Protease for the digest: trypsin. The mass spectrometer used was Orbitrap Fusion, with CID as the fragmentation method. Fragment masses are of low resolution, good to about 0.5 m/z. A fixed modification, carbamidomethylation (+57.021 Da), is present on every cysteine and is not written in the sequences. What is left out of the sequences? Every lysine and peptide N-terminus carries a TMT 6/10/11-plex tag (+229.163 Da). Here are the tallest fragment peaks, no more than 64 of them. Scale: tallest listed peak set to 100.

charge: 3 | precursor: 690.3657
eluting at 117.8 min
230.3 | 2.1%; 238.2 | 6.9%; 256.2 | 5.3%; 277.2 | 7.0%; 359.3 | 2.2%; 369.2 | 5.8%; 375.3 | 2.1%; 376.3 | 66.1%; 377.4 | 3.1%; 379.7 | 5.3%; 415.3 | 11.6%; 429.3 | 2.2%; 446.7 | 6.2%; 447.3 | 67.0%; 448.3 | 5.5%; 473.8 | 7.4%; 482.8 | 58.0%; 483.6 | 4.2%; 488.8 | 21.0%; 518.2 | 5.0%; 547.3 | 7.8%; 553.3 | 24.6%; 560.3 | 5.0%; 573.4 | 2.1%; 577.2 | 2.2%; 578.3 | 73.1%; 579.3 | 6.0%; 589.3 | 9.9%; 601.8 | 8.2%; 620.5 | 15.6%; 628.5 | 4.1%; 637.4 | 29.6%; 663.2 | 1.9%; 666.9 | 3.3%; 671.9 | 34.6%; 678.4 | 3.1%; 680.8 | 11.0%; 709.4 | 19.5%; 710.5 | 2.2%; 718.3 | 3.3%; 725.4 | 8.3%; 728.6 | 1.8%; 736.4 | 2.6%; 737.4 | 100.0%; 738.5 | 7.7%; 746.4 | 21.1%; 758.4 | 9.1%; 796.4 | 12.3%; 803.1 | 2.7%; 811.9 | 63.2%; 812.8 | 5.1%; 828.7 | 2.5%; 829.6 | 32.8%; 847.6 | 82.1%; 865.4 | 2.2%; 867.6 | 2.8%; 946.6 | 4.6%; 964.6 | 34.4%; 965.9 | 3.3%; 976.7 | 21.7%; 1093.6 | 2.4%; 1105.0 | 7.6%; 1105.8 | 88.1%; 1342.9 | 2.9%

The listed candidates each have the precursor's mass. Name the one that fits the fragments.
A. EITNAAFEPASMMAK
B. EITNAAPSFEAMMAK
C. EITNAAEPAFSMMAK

The answer is A.

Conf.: high, 99%
Identified fragments:
376.3: y1
377.4: y1 M+1
415.3: b6++
429.3: y2-H2O
447.3: y2
448.3: y2 M+1
482.8: y7++
488.8: b7++
547.3: y8++
553.3: b8++
560.3: y3-H2O
573.4: b3
578.3: y3
579.3: y3 M+1
601.8: b9++
628.5: b10-H2O++
637.4: b10++
671.9: b11-H2O++
680.8: b11++
709.4: y4
710.5: y4 M+1
737.4: b12-H2O++
746.4: b12++
758.4: b5
796.4: y5
811.9: b13++
829.6: b6
847.6: b14++
867.6: y6
946.6: y7-H2O
964.6: y7
976.7: b7
1093.6: y8
1105.8: b8